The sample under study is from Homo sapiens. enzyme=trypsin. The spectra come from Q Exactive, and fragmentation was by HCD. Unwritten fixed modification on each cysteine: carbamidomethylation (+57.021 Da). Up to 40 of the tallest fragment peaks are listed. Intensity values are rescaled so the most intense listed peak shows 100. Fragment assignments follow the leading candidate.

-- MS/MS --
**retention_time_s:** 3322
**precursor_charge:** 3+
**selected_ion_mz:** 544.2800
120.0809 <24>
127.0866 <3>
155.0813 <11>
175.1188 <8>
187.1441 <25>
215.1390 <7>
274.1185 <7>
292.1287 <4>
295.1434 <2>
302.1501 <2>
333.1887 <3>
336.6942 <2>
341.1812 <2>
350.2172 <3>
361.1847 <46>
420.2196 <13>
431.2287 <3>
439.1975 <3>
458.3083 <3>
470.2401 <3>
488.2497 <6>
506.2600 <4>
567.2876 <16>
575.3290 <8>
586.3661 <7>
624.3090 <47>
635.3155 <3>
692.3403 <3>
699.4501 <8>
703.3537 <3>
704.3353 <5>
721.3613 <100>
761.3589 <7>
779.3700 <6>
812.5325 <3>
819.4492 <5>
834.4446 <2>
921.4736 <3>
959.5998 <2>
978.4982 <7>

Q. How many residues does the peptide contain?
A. 16 residues.

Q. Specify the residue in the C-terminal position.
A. Residue: arginine (R).

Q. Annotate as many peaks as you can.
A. 175.1188 [y1]; 333.1887 [y3]; 420.2196 [y4]; 567.2876 [y5]; 624.3090 [y6]; 721.3613 [y7]; 361.1847 [y7++]; 834.4446 [y8]; 921.4736 [y9]; 978.4982 [y10]; 215.1390 [b2]; 506.2600 [b5]; 703.3537 [y7-H2O]; 704.3353 [y7-NH3]; 341.1812 [b4-H2O]; 488.2497 [b5-H2O]; 635.3155 [b6-H2O]; 692.3403 [b7-H2O]; 779.3700 [b8-H2O]; 187.1441 [a2]; 127.0866 [int(PG-CO)]; 155.0813 [int(PG)]; 274.1185 [int(GSF-H2O)]; 292.1287 [int(GSF)]; 295.1434 [int(FF)]; 302.1501 [int(PGF)]; 439.1975 [int(GSFF)]; 120.0809 [imm(F)]

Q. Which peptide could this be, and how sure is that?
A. {"TLGSFFGSLPGFSSAR": "99%"}
Probably mixed in: HLVPGAPFLLQALVR [z=3] - 350.2172 [b3]; 458.3083 [y4]; 575.3290 [b6]; 586.3661 [y5]; 699.4501 [y6]; 812.5325 [y7]; 819.4492 [b8]; 959.5998 [y8]